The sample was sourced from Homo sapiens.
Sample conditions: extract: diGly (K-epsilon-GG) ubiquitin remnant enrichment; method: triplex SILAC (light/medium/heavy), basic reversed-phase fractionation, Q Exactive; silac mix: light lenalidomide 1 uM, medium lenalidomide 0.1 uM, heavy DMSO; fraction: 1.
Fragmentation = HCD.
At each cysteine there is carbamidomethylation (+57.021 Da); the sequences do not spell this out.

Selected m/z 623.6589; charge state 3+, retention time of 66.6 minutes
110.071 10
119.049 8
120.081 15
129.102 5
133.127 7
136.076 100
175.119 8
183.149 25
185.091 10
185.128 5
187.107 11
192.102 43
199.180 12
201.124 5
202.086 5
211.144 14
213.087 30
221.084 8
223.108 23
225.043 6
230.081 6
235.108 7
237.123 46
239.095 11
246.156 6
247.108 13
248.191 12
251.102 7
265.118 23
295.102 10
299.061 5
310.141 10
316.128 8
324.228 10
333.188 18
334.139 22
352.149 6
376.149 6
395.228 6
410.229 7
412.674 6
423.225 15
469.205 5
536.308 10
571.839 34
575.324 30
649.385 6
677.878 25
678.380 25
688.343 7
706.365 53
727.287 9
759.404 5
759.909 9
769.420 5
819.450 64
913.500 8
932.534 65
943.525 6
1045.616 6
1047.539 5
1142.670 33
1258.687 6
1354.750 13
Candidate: YTSYPDPILLMKSARN
Estimated probability: 99%
Modifications: none
Calculated monoisotopic mass: 1867.9502 Da
Backbone bonds with an ion: 9 of 15
Protein's organism: Homo sapiens
Measured neutral mass: 1867.955 Da
Residues the ladder does not order: Y1-T2, P5-D6, K12-N16
Explained peaks:
575.324	y5+
706.365	y6+
819.450	y7+
410.229	y7++
932.534	y8+
1045.616	y9+
1142.670	y10+
571.839	y10++
1354.750	y12+
677.878	y12++
759.404	y13++
265.118	b2+
352.149	b3+
727.287	b6+
247.108	b2-H2O+
334.139	b3-H2O+
237.123	a2+
183.149	int. PI-CO
185.091	int. PD-CO
211.144	int. PI
213.087	int. PD
223.108	int. SY-CO
251.102	int. SY
310.141	int. PDP
324.228	int. PIL
376.149	int. YPD
423.225	int. PDPI
536.308	int. PDPIL
136.076	Y immonium
678.380	y12++ isotope
759.909	y13++ isotope